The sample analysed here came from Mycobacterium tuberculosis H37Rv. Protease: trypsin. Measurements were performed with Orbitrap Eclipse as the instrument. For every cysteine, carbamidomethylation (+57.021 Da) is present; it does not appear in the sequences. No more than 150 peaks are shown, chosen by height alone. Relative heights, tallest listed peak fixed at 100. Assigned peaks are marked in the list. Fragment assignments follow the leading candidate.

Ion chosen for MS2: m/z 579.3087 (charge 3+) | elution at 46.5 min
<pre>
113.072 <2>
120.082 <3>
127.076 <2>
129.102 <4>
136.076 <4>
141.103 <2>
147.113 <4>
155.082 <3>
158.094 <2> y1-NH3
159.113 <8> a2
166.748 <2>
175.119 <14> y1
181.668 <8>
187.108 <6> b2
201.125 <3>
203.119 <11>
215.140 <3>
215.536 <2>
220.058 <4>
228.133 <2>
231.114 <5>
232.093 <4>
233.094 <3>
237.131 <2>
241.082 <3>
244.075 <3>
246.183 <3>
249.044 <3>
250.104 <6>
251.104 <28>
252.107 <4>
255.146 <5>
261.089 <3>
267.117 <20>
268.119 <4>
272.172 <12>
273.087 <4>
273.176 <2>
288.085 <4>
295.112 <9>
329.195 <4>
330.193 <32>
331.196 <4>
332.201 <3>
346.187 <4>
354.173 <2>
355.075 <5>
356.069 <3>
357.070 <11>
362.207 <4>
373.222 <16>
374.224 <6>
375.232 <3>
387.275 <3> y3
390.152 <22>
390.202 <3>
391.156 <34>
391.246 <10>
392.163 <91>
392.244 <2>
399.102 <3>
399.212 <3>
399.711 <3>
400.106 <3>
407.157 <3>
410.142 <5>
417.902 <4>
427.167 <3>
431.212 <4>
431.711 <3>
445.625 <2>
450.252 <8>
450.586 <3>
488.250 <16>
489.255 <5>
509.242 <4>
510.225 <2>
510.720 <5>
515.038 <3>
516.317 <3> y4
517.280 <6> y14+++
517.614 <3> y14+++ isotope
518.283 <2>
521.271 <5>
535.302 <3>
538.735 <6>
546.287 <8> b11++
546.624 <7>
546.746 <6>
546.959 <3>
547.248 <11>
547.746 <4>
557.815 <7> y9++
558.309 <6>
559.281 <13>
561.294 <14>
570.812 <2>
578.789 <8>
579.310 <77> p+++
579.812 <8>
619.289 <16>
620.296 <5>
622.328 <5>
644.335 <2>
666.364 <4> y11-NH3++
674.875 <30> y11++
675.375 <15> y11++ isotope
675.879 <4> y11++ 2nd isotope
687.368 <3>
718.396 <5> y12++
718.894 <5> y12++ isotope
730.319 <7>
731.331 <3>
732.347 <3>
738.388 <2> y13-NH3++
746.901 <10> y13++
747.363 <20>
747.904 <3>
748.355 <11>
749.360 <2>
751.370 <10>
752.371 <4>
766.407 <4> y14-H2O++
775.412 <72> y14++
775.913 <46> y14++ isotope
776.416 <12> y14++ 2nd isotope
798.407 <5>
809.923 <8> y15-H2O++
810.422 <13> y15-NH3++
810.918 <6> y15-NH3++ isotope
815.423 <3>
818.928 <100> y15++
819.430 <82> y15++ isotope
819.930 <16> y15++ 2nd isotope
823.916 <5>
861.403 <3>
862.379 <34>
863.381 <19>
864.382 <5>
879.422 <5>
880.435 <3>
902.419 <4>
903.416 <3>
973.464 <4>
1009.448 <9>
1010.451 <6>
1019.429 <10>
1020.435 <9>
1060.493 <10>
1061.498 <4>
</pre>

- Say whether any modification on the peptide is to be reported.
  Negative.

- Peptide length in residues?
  The peptide is 16 residues long.

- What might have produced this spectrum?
  #1 VSGGSPHAIREEELVR - 0.99
Probably mixed in: M(+15.99)FDQMDTPR [z=2] - y2 at 272.172, b2 at 295.112, y3 at 373.222, b3 at 410.142, y4 at 488.250, y5 at 619.289, y7 at 862.379, y8 at 1009.448